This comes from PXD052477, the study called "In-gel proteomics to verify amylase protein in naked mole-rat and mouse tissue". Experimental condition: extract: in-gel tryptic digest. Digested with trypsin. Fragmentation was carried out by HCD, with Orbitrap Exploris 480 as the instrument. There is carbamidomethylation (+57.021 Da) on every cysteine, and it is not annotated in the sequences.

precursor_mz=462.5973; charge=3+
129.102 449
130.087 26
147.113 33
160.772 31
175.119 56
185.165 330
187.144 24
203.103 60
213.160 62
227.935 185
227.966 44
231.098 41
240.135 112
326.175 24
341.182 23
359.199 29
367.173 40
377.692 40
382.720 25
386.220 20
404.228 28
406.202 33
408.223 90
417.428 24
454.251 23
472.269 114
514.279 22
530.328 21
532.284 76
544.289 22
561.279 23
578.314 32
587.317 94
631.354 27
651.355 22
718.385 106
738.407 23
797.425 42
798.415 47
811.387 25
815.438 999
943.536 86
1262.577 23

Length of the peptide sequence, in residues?
Residue count: 12.

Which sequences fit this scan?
{"VITEKPSVQTQR": 0.99}

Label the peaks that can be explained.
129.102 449 ?
130.087 26 ?
147.113 33 ?
160.772 31 ?
175.119 56 y1
185.165 330 a2
187.144 24 ?
203.103 60 internal-TE-CO
213.160 62 b2
227.935 185 ?
227.966 44 ?
231.098 41 internal-TE
240.135 112 ?
326.175 24 ?
341.182 23 ?
359.199 29 ?
367.173 40 ?
377.692 40 ?
382.720 25 ?
386.220 20 y3-H2O
404.228 28 y3
406.202 33 ?
408.223 90 y7++
417.428 24 ?
454.251 23 ?
472.269 114 y8++
514.279 22 y4-H2O
530.328 21 ?
532.284 76 y4
544.289 22 ?
561.279 23 ?
578.314 32 y10-H2O++
587.317 94 y10++
631.354 27 y5
651.355 22 ?
718.385 106 y6
738.407 23 b7-NH3
797.425 42 y7-H2O
798.415 47 y7-NH3
811.387 25 ?
815.438 999 y7
943.536 86 y8
1262.577 23 ?

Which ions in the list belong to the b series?
b2.